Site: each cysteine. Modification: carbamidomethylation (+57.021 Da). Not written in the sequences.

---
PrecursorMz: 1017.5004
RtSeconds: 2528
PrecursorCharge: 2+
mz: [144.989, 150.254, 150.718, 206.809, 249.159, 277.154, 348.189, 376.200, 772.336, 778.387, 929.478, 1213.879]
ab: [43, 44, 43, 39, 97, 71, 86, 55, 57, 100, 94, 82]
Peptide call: YIAANGSQTQAAYQYTGVK
Assignment confidence: possible
Not ruled out: none
Precursor neutral mass: 2032.986 Da
Peak labels: 249.159: a2 | 277.154: b2 | 348.189: b3 | 929.478: y8

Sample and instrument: Organism(s): Paramecium tetraurelia. Digest: trypsin. The instrument used was timsTOF Pro 2.